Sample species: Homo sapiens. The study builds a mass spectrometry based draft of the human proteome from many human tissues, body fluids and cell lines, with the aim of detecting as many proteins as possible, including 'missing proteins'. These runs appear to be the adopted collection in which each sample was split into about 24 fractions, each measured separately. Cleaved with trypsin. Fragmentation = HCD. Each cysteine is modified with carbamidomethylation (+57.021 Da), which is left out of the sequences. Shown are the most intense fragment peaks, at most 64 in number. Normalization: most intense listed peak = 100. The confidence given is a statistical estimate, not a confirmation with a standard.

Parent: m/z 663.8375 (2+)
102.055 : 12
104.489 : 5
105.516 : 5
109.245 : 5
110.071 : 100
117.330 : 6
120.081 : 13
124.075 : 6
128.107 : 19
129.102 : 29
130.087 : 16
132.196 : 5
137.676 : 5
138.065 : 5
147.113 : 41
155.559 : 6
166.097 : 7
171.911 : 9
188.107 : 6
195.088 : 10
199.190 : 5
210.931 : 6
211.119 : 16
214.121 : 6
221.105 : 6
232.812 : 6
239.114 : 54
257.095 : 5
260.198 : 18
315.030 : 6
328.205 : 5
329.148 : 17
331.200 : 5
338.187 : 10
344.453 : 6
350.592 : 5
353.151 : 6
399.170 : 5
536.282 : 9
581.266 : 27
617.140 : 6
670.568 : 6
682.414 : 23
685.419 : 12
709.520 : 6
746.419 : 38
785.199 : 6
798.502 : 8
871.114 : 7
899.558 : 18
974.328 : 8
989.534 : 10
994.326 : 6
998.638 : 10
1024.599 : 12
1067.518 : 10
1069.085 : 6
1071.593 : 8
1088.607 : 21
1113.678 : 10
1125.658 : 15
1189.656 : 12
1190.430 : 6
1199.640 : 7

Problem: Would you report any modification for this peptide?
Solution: Yes, as follows: oxidation on M8.

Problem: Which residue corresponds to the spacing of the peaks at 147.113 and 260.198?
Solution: A difference of 113.085 is observed; it matches leucine or isoleucine (L/I), residue mass 113.084.

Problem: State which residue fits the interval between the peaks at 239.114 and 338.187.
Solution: Gap 99.073: valine (V), residue mass 99.068.

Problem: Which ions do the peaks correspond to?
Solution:
* 102.055 = E immonium
* 110.071 = H immonium
* 129.102 = y1-H2O
* 130.087 = y1-NH3
* 147.113 = y1
* 211.119 = a2
* 221.105 = b2-H2O
* 239.114 = b2
* 260.198 = y2
* 338.187 = b3
* 536.282 = y4
* 581.266 = b5
* 682.414 = y6-CH4SO
* 746.419 = y6

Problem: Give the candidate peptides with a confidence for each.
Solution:
  HTVQDPLM[Oxidation]ELK [firm]

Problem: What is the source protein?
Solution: Dystonin (DST, Q03001), residues 6345 to 6355.